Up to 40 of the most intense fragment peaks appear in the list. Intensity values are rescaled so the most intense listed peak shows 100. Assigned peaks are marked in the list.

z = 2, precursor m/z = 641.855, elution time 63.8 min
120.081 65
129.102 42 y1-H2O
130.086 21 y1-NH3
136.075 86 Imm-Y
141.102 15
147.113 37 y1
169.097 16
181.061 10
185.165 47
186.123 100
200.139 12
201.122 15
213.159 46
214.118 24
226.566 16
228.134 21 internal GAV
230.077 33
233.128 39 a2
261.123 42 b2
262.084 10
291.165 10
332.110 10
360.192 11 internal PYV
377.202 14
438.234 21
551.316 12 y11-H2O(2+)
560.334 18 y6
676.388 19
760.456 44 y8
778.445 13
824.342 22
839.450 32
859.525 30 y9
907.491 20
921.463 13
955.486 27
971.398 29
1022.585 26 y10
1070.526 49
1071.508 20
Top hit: YPYVSISGAVVK 0.90
Mods: none
Formula: C61H95N13O17
Calculated monoisotopic mass: 1281.6969 Da
Matched intensity: 38%
Bonds covered: 5 of 11
Protein: Diguanylate cyclase (GGDEF) domain-containing protein (Ferpe_0472, H9UAR8)
Location: 505-516
Organism: Fervidobacterium pennivorans
Neutral mass: 1281.695 Da

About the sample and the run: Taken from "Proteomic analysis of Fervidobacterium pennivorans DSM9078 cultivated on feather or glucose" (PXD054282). The sample was obtained from Fervidobacterium pennivorans DSM 9078. Sample details: strain: DSM 9078; genome: CP003260. Protein digestion was performed with trypsin. Mass spectrometer: Orbitrap Exploris 480.